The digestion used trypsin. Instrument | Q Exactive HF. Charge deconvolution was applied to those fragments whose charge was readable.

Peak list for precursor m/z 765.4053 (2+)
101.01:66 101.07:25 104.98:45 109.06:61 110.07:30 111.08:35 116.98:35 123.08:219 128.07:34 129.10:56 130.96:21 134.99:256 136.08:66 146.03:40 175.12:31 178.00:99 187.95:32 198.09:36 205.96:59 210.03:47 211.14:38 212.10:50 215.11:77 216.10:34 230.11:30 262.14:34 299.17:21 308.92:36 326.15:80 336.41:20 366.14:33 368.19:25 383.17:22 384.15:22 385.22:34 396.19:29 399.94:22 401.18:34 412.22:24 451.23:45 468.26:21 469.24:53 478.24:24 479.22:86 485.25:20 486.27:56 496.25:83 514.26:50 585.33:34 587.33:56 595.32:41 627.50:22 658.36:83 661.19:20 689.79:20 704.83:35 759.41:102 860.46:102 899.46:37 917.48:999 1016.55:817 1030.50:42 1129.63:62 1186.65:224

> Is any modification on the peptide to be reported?
Nope.

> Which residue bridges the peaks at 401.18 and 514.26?
It works out to 113.08, which fits leucine or isoleucine (L/I) (residue mass 113.08).

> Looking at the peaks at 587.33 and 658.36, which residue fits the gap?
The observed gap, 71.03, agrees with the residue mass of alanine (A), 71.04.

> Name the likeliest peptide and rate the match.
#1 GGTQGIVGTTAANLNR - almost certain, 99%

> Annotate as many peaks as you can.
imm(Q) = 101.07, y(1) = 175.12, b(3)-H2O = 198.09, int. TQ-H2O = 212.10, b(3) = 216.10, int. TQ = 230.11, int. QGI = 299.17, b(4)-H2O = 326.15, b(5)-H2O = 383.17, b(5)-NH3 = 384.15, y(3)-NH3 = 385.22, b(5) = 401.18, a(6) = 486.27, b(6)-H2O = 496.25, b(6) = 514.26, y(5) = 587.33, b(7)-H2O = 595.32, y(6) = 658.36, y(7) = 759.41, y(8) = 860.46, y(9)-H2O = 899.46, y(9) = 917.48, y(10) = 1016.55, y(11) = 1129.63, y(12) = 1186.65

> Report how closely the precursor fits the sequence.
Expected m/z 765.4052; deviation +0.2 ppm.

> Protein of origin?
Slr1841 protein (slr1841, P73409), residues 438 to 453.